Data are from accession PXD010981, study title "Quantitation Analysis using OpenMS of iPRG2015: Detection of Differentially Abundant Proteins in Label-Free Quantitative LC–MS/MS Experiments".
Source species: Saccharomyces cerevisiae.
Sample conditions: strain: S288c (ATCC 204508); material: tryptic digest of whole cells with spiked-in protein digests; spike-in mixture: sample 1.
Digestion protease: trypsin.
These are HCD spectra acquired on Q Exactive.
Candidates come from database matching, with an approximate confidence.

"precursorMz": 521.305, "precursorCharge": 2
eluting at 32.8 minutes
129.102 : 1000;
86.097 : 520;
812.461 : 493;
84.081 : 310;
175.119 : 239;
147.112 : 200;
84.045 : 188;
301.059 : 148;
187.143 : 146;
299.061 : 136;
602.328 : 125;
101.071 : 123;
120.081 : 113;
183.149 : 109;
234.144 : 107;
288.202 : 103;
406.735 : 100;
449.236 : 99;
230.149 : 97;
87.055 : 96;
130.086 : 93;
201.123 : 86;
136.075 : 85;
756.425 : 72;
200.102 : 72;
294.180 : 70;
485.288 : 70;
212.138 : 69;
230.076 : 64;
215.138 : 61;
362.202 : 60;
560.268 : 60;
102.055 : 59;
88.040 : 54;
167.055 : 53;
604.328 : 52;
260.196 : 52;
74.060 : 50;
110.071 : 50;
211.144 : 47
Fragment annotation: 86.10 = imm L/I, 812.46 = y_7, 84.08 = imm K-NH3, 175.12 = y_1, 602.33 = y_5, 406.74 = y_7²⁺, 230.15 = b_2, 87.06 = imm N, 212.14 = b_2-H2O, 88.04 = imm D, 74.06 = a_1
Candidate sequences:
1. TKPLNVVDR: 90%
PTMs: none | Chemical formula: C45H80N14O14 | Theoretical neutral mass: 1040.5978 Da | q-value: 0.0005